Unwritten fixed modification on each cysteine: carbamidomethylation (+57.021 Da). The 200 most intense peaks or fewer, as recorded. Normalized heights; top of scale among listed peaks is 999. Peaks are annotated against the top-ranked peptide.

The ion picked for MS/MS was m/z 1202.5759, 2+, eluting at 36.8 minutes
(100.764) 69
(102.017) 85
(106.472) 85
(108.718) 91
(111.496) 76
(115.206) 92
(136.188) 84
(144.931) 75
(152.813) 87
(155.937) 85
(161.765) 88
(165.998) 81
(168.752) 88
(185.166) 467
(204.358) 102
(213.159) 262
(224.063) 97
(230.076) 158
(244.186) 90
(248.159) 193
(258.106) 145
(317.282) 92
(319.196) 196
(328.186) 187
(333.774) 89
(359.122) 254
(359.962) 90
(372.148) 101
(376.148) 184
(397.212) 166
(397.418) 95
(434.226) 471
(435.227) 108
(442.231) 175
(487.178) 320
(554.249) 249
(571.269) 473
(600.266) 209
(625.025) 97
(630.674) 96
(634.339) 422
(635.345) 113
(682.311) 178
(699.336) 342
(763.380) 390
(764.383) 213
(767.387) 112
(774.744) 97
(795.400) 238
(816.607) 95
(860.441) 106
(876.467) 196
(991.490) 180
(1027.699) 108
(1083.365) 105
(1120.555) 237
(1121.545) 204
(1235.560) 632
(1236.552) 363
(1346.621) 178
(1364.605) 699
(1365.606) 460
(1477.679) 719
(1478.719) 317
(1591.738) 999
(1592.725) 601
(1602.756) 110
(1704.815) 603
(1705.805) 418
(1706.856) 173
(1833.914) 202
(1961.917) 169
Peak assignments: 248.159 (y2); 319.196 (y3); 434.226 (y4); 634.339 (y6); 763.380 (y7); 876.467 (y8); 991.490 (y9); 1235.560 (y11); 1364.605 (y12); 1477.679 (y13); 1591.738 (y14); 1704.815 (y15); 1961.917 (y17); 213.159 (b2); 328.186 (b3); 442.231 (b4); 571.269 (b5); 699.336 (b6); 554.249 (b5-NH3); 682.311 (b6-NH3); 185.166 (a2); 230.076 (int. DN); 258.106 (int. EQ); 359.122 (int. DNE); 372.148 (int. NEQ); 487.178 (int. DNEQ); 435.227 (y4 iso1); 635.345 (y6 iso1); 764.383 (y7 iso1); 1236.552 (y11 iso1); 1365.606 (y12 iso1); 1705.805 (y15 iso1)
Plausible peptides: {"LVDNEQLNLEDEDIESIDATK as its M+1 isotope": "probable"}
Chemical formula: C100H163N25O43
Theoretical neutral mass: 2402.1337 Da
Bonds covered: 16 of 20
Species: Homo sapiens
Measured neutral mass: 2403.137 Da (M+1 peak)
Order taken from the database: L1-V2, D11-E12, S16-I17, T20-K21

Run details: Organism(s): Homo sapiens. Peptides were produced with trypsin as the protease. Frag. method: HCD.